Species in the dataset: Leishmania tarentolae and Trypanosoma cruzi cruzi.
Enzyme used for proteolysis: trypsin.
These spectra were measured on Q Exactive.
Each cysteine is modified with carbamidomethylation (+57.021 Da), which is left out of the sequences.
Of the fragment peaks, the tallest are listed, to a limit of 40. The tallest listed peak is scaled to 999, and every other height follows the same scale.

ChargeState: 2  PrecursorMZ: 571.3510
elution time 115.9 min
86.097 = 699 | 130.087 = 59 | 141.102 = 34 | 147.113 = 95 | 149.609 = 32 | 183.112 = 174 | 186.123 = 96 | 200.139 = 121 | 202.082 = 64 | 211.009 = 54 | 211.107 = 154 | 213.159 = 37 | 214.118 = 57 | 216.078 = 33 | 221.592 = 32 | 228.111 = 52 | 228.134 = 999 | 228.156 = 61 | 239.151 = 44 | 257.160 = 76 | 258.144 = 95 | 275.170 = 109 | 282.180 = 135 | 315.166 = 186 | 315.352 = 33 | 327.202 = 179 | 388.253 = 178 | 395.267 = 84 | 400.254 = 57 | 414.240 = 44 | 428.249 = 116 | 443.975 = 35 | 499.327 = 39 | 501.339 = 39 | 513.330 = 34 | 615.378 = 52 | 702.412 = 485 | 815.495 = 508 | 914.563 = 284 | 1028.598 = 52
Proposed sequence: LNVLSNILQK
Estimated probability: 0.99
Calculated monoisotopic mass: 1140.6867 Da; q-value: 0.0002
Fragment ions: [(228.134, "b2"), (86.097, "L/I immonium"), (815.495, "y7"), (702.412, "y6"), (914.563, "y8"), (315.166, "LSN internal"), (327.202, "b3"), (388.253, "y3"), (211.107, "b2-NH3"), (200.139, "a2"), (428.249, "LSNI internal"), (275.170, "y2"), (186.123, "NV-CO internal"), (147.113, "y1"), (258.144, "y2-NH3"), (257.160, "y2-H2O"), (202.082, "SN internal"), (130.087, "y1-NH3"), (214.118, "NV internal"), (1028.598, "y9"), (615.378, "y5"), (501.339, "y4"), (213.159, "VL internal")]